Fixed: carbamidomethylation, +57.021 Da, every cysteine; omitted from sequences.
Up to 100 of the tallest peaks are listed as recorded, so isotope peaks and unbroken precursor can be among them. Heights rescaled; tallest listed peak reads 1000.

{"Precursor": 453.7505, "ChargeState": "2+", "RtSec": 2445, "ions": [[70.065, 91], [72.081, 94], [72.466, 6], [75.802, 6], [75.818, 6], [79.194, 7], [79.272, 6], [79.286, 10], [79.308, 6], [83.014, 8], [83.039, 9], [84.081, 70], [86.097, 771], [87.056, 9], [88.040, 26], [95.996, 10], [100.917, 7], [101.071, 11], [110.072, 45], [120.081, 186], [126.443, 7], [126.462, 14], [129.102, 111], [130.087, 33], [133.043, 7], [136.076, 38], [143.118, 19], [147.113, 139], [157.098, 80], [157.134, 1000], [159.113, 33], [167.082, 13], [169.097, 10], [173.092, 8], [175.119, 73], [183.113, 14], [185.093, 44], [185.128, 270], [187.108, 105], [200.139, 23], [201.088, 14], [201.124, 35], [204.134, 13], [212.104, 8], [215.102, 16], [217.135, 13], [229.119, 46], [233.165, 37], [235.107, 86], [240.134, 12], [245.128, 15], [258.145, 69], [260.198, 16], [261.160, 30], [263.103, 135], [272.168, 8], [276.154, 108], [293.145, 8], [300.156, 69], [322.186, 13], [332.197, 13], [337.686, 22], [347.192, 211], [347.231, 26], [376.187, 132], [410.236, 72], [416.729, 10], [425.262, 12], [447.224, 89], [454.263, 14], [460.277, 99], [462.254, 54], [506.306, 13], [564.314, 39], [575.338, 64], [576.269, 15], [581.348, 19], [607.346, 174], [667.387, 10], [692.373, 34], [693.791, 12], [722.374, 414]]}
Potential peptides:
  ALDFIAEK (prob. 99%)
PTMs: none | Calculated monoisotopic mass: 905.4858 Da | Error: +0.7 ppm | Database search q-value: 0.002 | From protein: Glucosamine 6-phosphate N-acetyltransferase (SMACR_06815, A0A8S8ZI87) | Measured neutral mass: 905.486 Da | Order taken from the database: A1-L2
Assignments: K-NH3 immonium = 84.08 | L/I immonium = 86.10 | D immonium = 88.04 | F immonium = 120.08 | y1-H2O = 129.10 | y1-NH3 = 130.09 | y1 = 147.11 | a2 = 157.13 | internal AE-CO = 173.09 | b2 = 185.13 | internal AE = 201.09 | internal LD-CO = 201.12 | internal LD = 229.12 | internal FI-CO = 233.17 | internal DF-CO = 235.11 | y2-H2O = 258.15 | internal FI = 261.16 | internal DF = 263.10 | y2 = 276.15 | b3 = 300.16 | internal FIA = 332.20 | y3 = 347.19 | internal LDF = 376.19 | b4 = 447.22 | y4 = 460.28 | y5 = 607.35 | y6 = 722.37

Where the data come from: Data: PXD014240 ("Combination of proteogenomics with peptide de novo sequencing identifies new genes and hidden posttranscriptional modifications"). This one is from Sordaria macrospora. The sample: strain: R19027 (wild type); genotype: wild type; genome: PRJNA391581; material: mycelium; time: 7 days; medium: BMM liquid medium; method: trypsin digestion, pH 8. Proteins were digested with trypsin.